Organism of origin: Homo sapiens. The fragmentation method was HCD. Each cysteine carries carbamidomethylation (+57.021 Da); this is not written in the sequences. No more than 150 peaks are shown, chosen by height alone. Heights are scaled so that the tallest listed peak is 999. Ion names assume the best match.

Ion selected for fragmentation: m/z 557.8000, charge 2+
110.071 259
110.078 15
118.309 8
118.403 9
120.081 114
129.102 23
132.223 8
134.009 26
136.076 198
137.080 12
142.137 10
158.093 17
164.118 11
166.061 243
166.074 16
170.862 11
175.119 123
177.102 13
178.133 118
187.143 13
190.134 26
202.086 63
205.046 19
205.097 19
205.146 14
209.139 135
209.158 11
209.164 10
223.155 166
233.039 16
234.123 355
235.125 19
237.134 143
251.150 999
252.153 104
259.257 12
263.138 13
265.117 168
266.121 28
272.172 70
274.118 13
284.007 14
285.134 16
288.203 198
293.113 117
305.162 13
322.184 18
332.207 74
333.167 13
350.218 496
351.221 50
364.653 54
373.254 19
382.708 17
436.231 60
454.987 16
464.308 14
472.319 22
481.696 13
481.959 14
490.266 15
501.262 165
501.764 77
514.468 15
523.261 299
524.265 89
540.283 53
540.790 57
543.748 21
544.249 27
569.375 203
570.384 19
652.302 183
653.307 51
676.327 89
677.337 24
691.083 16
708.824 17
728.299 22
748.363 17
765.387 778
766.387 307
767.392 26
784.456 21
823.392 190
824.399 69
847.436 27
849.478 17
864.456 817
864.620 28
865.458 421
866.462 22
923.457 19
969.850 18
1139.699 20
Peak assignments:
* 110.071 = imm(H)
* 120.081 = imm(F)
* 158.093 = y1-NH3
* 175.119 = y1
* 177.102 = internal GF-CO
* 205.097 = internal GF
* 209.139 = internal HV-CO
* 223.155 = a2
* 237.134 = internal HV
* 251.150 = b2
* 252.153 = b2 13C
* 305.162 = y2-NH3
* 322.184 = y2
* 332.207 = b3-H2O
* 350.218 = b3
* 351.221 = b3 13C
* 436.231 = y4
* 501.262 = y9++
* 501.764 = y9++ 13C
* 523.261 = y5
* 524.265 = y5 13C
* 652.302 = y6
* 653.307 = y6 13C
* 748.363 = y7-NH3
* 765.387 = y7
* 766.387 = y7 13C
* 767.392 = y7 13C2
* 847.436 = y8-NH3
* 864.456 = y8
* 865.458 = y8 13C
* 866.462 = y8 13C2
Rank 1: LHVLESGGFR
P(correct): 0.90
Monoisotopic mass: 1113.5931 Da | Precursor error: -6.9 ppm | Protein match: Pyrroline-5-carboxylate reductase 1, mitochondrial (PYCR1, P32322) | Protein positions: 242-251 | Order taken from the database: none